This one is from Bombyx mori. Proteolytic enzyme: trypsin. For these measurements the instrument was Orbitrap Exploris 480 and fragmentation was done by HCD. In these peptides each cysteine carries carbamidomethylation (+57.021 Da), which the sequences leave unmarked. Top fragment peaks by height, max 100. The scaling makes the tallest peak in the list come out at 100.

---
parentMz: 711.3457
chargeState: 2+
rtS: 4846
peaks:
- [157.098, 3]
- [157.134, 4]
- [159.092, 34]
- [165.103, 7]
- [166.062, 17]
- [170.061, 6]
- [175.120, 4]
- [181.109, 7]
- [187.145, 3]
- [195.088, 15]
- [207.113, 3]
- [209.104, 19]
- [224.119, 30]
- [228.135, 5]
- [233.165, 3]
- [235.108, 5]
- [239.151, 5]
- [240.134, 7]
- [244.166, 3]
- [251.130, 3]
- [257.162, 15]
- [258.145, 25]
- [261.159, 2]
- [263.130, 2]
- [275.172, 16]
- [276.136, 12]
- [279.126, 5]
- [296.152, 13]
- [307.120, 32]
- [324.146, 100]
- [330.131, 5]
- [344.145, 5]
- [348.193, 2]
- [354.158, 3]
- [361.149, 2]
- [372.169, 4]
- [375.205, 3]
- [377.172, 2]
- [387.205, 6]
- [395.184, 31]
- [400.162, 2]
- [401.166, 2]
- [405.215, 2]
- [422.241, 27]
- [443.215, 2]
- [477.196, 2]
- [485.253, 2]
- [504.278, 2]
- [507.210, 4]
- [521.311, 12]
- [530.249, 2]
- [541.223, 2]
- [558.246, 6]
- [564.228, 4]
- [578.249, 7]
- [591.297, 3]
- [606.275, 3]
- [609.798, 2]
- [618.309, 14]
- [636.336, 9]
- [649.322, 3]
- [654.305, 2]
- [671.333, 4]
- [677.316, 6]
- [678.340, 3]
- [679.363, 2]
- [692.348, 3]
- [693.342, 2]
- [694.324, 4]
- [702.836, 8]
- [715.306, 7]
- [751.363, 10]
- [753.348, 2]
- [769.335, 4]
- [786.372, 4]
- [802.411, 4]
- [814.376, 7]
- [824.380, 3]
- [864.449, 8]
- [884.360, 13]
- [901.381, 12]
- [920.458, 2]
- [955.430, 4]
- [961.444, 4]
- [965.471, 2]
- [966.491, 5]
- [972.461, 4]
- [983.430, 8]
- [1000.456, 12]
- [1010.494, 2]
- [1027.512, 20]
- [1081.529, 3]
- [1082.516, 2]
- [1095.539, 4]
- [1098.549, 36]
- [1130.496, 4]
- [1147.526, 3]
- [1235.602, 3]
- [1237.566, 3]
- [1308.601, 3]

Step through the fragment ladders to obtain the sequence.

The precursor's neutral mass is 1420.677 Da, given m/z 711.3457 and charge 2+.

Take water plus a proton (19.018) as the start and read the y series from the C-terminus:
y2 275.172: +256.154 = a gap consistent with K + Q
y3 422.241: +147.069 = F
y4 521.311: +99.070 = V
y5 636.336: +115.025 = D
y6 751.363: +115.027 = D
y7 864.449: +113.086 = L/I
y8 1027.512: +163.063 = Y
y9 1098.549: +71.037 = A
y10 1235.602: +137.053 = H
Beyond the last y ion, up to the whole peptide (MH+): 186.08 = W

The b series goes from the N-terminus, and its starting value is a proton (1.007):
b2 324.146: +323.139 = a gap consistent with H + W
b3 395.184: +71.038 = A
b4 558.246: +163.062 = Y
b5 671.333: +113.087 = L/I
b7 901.381: +230.048 = possibly D + D
b8 1000.456: +99.075 = V
b9 1147.526: +147.070 = F
Subtracting water and the last b ion from MH+: 256.15 = a gap consistent with K + Q

So far the sequence reads WHAYLDDVF[gap 256.154], with masses in place of the unread parts. L is written for L/I.

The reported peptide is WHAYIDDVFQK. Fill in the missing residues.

Gap 256.154 -> QK (256.154)
Calculated mass 1420.678 Da; observed 1420.677 Da.

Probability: 0.99
Annotated peaks:
mz,ion
159.092,immonium W
181.109,HA-CO internal
207.113,AY-CO internal
209.104,HA internal
235.108,AY internal
257.162,y2-H2O
258.145,y2-NH3
275.172,y2
276.136,FQ internal
296.152,a2
324.146,b2
330.131,DDV internal
344.145,IDD internal
348.193,AYI internal
372.169,HAY internal
375.205,VFQ internal
377.172,b3-H2O
395.184,b3
405.215,y3-NH3
422.241,y3
443.215,IDDV internal
477.196,DDVF internal
485.253,HAYI internal
504.278,y4-NH3
507.210,YIDD internal
521.311,y4
530.249,a4
558.246,b4
609.798,y10-NH3++
618.309,y10++
636.336,y5
671.333,b5
702.836,prec-NH3++
751.363,y6
864.449,y7
901.381,b7
972.461,a8
1000.456,b8
1010.494,y8-NH3
1027.512,y8
1081.529,y9-NH3
1098.549,y9
1147.526,b9
1235.602,y10